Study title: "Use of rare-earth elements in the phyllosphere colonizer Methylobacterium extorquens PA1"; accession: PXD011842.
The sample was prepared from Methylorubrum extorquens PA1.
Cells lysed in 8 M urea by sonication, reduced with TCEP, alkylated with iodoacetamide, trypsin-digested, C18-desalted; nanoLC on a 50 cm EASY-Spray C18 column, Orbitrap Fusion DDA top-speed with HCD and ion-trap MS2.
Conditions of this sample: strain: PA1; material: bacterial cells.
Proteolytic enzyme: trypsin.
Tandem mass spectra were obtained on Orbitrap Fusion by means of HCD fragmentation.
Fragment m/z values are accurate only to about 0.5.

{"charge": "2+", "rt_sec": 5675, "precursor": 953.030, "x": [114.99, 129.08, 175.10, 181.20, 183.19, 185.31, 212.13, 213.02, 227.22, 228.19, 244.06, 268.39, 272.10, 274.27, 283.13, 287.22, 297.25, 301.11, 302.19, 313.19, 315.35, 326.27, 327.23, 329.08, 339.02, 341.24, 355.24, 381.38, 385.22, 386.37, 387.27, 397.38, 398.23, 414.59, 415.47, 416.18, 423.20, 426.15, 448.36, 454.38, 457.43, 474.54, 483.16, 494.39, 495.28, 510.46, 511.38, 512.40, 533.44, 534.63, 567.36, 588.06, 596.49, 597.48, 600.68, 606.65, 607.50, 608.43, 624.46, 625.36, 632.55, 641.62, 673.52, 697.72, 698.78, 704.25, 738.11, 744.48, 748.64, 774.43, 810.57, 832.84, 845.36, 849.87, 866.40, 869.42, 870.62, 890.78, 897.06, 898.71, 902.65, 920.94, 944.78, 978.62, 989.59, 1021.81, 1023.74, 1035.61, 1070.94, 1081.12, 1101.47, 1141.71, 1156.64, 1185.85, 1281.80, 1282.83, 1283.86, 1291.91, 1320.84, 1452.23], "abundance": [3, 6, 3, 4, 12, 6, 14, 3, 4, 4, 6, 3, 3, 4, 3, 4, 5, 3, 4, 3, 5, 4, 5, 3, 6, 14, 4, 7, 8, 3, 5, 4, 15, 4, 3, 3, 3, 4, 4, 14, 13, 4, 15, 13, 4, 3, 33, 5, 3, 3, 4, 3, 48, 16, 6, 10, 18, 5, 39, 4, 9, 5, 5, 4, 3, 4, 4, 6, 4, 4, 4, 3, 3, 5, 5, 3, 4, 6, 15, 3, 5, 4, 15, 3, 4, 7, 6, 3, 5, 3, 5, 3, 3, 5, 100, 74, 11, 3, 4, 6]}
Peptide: LPNEGLPYTSTVVFLVR, 99%
PTMs: none; Theoretical neutral mass: 1904.0407 Da; Share of listed intensity explained: 48%; Observed mass: 1904.045 Da; Order not shown by the fragments: L1-E4, P7-Y8, T9-L15, V16-R17
Interpreted peaks: 183.19 a2, 274.27 y2, 297.25 a3, 454.38 b4, 494.39 b5-NH3, 495.28 b5-NH3 isotope, 511.38 b5, 512.40 b5 isotope, 596.49 a6, 607.50 b6-NH3, 608.43 b6-NH3 isotope, 624.46 b6, 625.36 b6 isotope, 632.55 y11-H2O 2+, 902.65 y8-H2O, 1021.81 y9, 1156.64 b11-NH3, 1281.80 y11, 1282.83 y11 isotope